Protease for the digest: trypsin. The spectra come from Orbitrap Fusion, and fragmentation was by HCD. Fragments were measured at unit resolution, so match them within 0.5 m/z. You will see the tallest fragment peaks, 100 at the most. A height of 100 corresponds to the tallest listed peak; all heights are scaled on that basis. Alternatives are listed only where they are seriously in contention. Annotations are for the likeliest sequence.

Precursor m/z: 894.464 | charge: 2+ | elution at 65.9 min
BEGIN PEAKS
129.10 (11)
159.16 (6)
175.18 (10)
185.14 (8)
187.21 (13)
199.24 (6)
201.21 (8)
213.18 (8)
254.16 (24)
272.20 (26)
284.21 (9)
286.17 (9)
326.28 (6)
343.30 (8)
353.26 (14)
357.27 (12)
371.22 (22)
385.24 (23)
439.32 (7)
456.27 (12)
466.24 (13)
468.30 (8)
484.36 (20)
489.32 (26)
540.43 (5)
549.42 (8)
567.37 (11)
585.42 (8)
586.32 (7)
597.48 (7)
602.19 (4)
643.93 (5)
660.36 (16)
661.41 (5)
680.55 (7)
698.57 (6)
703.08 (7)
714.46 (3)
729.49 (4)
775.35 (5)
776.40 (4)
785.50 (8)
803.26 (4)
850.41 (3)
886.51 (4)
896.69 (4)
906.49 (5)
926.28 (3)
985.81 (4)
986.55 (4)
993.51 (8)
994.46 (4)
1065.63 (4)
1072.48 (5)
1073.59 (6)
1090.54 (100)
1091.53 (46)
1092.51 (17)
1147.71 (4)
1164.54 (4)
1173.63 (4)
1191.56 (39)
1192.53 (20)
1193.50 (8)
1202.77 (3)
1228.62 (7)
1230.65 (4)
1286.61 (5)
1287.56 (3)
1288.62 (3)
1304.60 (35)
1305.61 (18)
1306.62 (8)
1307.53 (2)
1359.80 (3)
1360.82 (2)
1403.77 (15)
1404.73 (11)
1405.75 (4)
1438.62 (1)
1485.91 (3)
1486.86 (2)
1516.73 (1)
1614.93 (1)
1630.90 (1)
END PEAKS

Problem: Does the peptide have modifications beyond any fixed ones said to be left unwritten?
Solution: The answer is no.

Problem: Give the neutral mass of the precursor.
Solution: First m/z − 1.00728, then × 2: 1786.913 Da.

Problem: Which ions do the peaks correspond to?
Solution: 489.32: y(5) | 660.36: y(7) | 775.35: y(8) | 906.49: y(9) | 993.51: y(10) | 1090.54: y(11) | 1191.56: y(12) | 1304.60: y(13) | 1403.77: y(14) | 1516.73: y(15) | 201.21: b(2) | 272.20: b(3) | 385.24: b(4) | 484.36: b(5) | 597.48: b(6) | 698.57: b(7) | 129.10: y(1)-H2O | 585.42: y(6)-H2O | 1072.48: y(11)-H2O | 1173.63: y(12)-H2O | 1286.61: y(13)-H2O | 254.16: b(3)-H2O | 466.24: b(5)-H2O | 680.55: b(7)-H2O | 357.27: a(4) | 456.27: a(5) | 661.41: y(7) 13C | 994.46: y(10) 13C | 1091.53: y(11) 13C | 1192.53: y(12) 13C | 1305.61: y(13) 13C | 1404.73: y(14) 13C

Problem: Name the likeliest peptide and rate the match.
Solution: LSALVLTPSMDGNPASSK (confidence 0.99)

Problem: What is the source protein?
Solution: Tetratricopeptide repeat protein 28 (TTC28, Q96AY4), residues 1553 to 1570.

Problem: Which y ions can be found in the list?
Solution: y5, y7, y8, y9, y10, y11, y12, y13, y14 and y15.

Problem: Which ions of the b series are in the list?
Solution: b2, b3, b4, b5, b6 and b7.